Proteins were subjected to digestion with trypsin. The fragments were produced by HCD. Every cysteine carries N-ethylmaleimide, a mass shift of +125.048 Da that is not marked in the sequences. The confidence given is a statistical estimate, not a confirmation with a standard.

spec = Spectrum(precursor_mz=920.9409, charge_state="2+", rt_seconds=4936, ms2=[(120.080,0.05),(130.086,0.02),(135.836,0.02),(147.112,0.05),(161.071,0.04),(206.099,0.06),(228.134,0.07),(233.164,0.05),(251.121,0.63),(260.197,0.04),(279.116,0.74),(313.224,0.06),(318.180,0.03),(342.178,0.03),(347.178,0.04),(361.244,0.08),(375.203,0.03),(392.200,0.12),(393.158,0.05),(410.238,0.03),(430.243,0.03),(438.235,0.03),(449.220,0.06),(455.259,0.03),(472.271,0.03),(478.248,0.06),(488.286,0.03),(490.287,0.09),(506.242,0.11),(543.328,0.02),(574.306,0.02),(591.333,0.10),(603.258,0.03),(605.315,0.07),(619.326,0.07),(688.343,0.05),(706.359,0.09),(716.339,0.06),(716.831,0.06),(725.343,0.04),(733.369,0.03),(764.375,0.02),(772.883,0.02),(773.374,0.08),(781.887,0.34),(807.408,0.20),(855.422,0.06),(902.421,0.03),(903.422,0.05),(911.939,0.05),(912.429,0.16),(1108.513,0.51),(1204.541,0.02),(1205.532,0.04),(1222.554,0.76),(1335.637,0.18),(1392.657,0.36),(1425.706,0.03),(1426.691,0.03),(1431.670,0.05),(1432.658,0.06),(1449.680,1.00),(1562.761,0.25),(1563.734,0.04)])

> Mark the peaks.
120.080 = imm. F, 130.086 = y1-NH3, 147.112 = y1, 228.134 = internal LN, 251.121 = a2, 260.197 = y2, 279.116 = b2, 318.180 = internal FIG, 342.178 = internal GGLN, 361.244 = y3, 375.203 = internal FIGG, 392.200 = b3, 449.220 = b4, 472.271 = y4-H2O, 478.248 = a5, 490.287 = y4, 506.242 = b5, 591.333 = a6, 605.315 = y5, 619.326 = b6, 688.343 = y6-H2O, 706.359 = y6, 716.339 = b7-NH3, 716.831 = y13-NH3^2, 725.343 = y13^2, 733.369 = b7, 772.883 = y14-H2O^2, 773.374 = y14-NH3^2, 781.887 = y14^2, 807.408 = y7, 855.422 = y15^2, 902.421 = b8-NH3, 911.939 = p-H2O^2, 912.429 = p-NH3^2, 1108.513 = y9, 1204.541 = y10-H2O, 1205.532 = y10-NH3, 1222.554 = y10, 1335.637 = y11, 1392.657 = y12, 1431.670 = y13-H2O, 1432.658 = y13-NH3, 1449.680 = y13, 1562.761 = y14

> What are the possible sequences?
MFIGGLNWDTTDETLK, probability 99%